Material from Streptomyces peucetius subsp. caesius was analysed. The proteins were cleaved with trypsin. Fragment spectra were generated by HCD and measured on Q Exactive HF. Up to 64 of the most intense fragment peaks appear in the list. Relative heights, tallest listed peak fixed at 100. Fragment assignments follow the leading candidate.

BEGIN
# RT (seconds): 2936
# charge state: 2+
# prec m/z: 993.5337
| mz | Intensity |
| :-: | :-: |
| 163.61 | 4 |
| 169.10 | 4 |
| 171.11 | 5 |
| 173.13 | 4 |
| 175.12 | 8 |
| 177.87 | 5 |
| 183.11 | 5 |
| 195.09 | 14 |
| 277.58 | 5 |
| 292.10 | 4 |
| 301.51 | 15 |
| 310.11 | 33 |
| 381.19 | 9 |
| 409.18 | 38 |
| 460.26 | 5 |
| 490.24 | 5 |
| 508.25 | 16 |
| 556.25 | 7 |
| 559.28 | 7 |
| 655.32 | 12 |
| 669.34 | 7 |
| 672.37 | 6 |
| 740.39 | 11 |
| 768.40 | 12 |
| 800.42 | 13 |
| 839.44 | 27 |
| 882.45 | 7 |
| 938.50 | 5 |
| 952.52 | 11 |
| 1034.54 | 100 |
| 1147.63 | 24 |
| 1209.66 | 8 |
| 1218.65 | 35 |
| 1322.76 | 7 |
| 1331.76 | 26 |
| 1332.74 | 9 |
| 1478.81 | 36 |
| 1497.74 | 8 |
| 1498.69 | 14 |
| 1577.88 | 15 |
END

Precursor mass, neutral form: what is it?
1985.053 Da. Working: subtract the proton mass 1.00728 from the m/z, then multiply by 2.

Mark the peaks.
y1 +R (175.12) | y8 (800.42) | y10 +PH (1034.54) | y11 +L (1147.63) | y12 +A (1218.65) | y13 +L (1331.76) | y14 +F (1478.81) | y15 +V (1577.88) | b2 +GH (195.09) | b3 +D (310.11) | b4 +V (409.18) | b5 +V (508.25) | b6 +F (655.32) | b7 +L (768.40) | b8 +A (839.44) | b9 +L (952.52) | b3-H2O (292.10) | b5-H2O (490.24) | a4 (381.19) | internal-AP (169.10)

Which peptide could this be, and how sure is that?
GHDVVFLALPHGESAPLAR
Posterior probability: 99%

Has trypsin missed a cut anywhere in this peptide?
No missed cleavages.